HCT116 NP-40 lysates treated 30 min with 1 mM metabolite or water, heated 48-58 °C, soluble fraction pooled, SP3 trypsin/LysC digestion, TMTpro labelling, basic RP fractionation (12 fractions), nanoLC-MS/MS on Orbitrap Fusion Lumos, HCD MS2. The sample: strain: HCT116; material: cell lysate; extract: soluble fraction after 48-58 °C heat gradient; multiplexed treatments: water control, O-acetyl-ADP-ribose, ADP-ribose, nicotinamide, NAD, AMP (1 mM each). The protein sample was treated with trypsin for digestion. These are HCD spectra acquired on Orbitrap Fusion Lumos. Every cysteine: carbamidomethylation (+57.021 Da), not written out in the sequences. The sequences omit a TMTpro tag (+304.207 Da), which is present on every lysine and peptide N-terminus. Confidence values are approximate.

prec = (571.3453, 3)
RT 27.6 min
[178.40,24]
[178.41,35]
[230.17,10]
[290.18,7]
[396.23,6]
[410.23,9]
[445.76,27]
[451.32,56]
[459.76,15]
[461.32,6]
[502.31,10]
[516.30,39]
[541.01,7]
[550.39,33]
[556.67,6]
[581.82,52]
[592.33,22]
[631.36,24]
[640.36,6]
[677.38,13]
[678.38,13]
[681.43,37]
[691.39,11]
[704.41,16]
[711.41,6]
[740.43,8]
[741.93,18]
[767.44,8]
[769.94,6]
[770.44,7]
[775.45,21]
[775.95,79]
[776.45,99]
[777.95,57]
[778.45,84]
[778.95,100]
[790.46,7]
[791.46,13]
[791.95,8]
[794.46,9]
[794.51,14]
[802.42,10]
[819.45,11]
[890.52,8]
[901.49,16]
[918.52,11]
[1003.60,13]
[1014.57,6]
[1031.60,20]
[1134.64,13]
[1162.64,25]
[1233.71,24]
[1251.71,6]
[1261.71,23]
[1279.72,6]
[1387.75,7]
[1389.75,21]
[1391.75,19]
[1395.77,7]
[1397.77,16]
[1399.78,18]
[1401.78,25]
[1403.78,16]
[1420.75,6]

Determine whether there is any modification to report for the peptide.
No modification to report.

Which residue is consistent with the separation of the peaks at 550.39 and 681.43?
Here the gap is 131.04, a match for methionine (M) with its residue mass of 131.04.

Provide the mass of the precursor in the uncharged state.
1711.014 Da, the result of (m/z minus 1.00728) times 3.

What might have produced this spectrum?
RPTCVIMVK
Probability: 99%

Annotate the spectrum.
410.23 is b4 2+ | 451.32 is y1 | 459.76 is b5 2+ | 461.32 is b1 | 516.30 is b6 2+ | 550.39 is y2 | 581.82 is b7 2+ | 631.36 is b8 2+ | 681.43 is y3 | 794.51 is y4 | 802.42 is b4-NH3 | 819.45 is b4 | 890.52 is a5 | 901.49 is b5-NH3 | 918.52 is b5 | 1003.60 is a6 | 1014.57 is b6-NH3 | 1031.60 is b6 | 1134.64 is a7 | 1162.64 is b7 | 1233.71 is a8 | 1251.71 is y8 | 1261.71 is b8

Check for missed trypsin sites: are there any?
No missed cleavages.

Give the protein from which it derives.
H/ACA ribonucleoprotein complex subunit 2 (NHP2, Q9NX24), residues 122 to 130.

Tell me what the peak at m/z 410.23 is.
The signal at m/z 410.23 corresponds to b4 2+, namely the first 4 residues (RPTC), charge 2+.